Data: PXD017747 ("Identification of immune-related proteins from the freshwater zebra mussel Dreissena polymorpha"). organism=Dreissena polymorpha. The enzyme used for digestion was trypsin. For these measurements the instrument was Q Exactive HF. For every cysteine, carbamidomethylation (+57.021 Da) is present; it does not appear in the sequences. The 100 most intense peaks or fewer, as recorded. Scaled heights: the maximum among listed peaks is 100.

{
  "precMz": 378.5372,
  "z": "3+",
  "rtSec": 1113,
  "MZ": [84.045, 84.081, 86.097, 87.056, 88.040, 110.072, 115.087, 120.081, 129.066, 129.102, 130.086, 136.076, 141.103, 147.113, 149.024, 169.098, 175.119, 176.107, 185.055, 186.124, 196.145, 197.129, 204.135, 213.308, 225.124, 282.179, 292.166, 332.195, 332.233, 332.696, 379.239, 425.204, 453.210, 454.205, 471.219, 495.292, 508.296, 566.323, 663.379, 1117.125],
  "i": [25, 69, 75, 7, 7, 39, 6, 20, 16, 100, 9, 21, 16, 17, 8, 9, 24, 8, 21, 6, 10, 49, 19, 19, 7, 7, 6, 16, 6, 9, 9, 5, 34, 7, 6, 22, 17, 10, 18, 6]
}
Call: QIDNPAYKGK (prob. 0.99)
Mods: none; Share of listed intensity explained: 62%; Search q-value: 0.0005; Organism: Dreissena polymorpha; Measured neutral mass: 1132.590 Da; Residues whose order the peaks leave open: Q1-N4
Explained peaks: 84.045 is Imm-Q-NH3 | 84.081 is Imm-K-NH3 | 86.097 is Imm-L/I | 87.056 is Imm-N | 88.040 is Imm-D | 129.102 is y1-H2O | 130.086 is y1-NH3 | 136.076 is Imm-Y | 147.113 is y1 | 186.124 is y2-H2O | 204.135 is y2 | 225.124 is b2-NH3 | 332.195 is y6^2 | 332.233 is y3 | 332.696 is y6^2 iso1 | 453.210 is b4-H2O | 471.219 is b4 | 495.292 is y4 | 566.323 is y5 | 663.379 is y6